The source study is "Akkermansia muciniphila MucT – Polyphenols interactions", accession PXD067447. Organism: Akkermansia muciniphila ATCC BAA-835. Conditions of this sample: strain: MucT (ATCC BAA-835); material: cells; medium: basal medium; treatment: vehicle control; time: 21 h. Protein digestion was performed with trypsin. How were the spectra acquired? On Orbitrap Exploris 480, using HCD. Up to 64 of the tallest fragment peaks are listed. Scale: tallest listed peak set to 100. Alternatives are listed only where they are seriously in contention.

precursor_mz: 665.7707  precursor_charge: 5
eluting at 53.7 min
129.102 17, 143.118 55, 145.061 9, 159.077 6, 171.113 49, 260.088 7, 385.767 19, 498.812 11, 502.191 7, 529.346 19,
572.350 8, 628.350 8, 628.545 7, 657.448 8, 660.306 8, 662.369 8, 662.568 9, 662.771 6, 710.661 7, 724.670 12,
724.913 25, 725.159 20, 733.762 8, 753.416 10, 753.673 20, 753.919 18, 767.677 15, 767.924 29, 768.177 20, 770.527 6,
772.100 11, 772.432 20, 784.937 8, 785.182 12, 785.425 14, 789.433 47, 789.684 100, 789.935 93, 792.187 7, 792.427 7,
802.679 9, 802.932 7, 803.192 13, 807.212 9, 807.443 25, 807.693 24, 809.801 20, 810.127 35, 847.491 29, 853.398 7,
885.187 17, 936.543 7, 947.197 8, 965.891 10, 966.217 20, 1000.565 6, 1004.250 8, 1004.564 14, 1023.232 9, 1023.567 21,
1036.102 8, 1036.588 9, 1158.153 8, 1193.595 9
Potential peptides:
1. VASGDGGQIIIDKAEEVLRTEFPELKIQLR	probable
Mods: none | Elemental formula: C147H246N40O47 | Theoretical neutral mass: 3323.8089 Da | Matched intensity: 33% | Backbone bonds with an ion: 14 of 29 | Protein: ROK family protein (Amuc_0590, B2UPF0) | Position in protein: 409-438
Labelled peaks:
143.12	a2
171.11	b2
260.09	internal SGD
385.77	y6^2
498.81	y8^2
529.35	y4
572.35	y9^2
628.35	y10-NH3^2
657.45	y5
662.37	precursor-NH3^5
662.57	precursor-NH3^5 M+1
662.77	precursor-NH3^5 M+2
733.76	y18^3
770.53	y6
772.10	y19^3
772.43	y19^3 M+1
809.80	y20^3
847.49	y21^3
885.19	y22^3
965.89	y25^3
1000.57	y16^2
1023.23	y27^3
1023.57	y27^3 M+1